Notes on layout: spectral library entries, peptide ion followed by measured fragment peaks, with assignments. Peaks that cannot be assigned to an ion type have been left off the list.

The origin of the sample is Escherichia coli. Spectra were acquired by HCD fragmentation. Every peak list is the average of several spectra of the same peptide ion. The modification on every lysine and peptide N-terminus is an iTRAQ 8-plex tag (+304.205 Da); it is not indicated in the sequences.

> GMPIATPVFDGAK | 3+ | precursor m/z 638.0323
[1037.60, 77] y7;
[875.50, 148] b6;
[857.49, 198] b6-H2O;
[841.47, 228] y5;
[774.45, 251] b5;
[703.41, 300] b4;
[694.41, 216] y4;
[675.42, 92] a4;
[590.33, 58] b3;
[579.38, 333] y3;
[522.36, 103] y2;
[493.27, 999] b2;
[465.28, 222] a2;
[459.23, 74] internal PVFD;
[451.32, 321] y1;
[362.23, 310] b1;
[305.21, 100] cleaved tag;
[263.10, 63] internal FD;
[197.13, 286] internal PV;
[169.13, 571] internal PV-CO
Probability correct: 99%